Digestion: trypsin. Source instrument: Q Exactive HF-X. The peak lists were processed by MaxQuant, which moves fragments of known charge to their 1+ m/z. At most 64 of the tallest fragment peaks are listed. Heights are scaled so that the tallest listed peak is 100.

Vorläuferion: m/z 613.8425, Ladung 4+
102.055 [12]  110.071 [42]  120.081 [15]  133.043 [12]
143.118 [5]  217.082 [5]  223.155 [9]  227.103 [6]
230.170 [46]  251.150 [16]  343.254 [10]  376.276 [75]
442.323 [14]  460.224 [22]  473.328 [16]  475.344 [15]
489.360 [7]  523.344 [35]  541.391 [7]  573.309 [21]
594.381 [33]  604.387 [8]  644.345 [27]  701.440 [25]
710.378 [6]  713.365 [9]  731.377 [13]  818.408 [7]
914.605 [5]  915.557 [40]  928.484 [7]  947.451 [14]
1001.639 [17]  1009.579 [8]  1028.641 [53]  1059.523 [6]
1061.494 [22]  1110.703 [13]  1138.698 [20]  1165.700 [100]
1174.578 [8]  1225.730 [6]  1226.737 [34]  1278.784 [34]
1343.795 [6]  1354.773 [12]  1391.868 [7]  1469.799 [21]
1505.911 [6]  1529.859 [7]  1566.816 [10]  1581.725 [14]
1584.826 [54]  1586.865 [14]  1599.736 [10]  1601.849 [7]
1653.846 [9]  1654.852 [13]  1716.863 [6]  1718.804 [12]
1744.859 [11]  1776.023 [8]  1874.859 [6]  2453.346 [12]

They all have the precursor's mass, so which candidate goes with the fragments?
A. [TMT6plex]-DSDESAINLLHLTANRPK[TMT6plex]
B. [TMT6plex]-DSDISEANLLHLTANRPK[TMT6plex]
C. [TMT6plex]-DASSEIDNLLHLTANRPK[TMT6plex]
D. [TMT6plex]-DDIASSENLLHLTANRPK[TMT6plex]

D fits best. How many b and y ions does each candidate match? 11 for A, 11 for B, 11 for C and 16 for D.

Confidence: 0.99
Fragment matches: 376.276 (y1); 473.328 (y2); 915.557 (y6); 1028.641 (y7); 1165.700 (y8); 1278.784 (y9); 1391.868 (y10); 1505.911 (y11); 460.224 (b2); 573.309 (b3); 644.345 (b4); 731.377 (b5); 818.408 (b6); 947.451 (b7); 1061.494 (b8); 1174.578 (b9); 713.365 (b5-H2O); 217.082 (SE internal); 223.155 (LH-CO internal); 251.150 (LH internal); 102.055 (immonium E); 110.071 (immonium H); 230.170 (cleaved tag)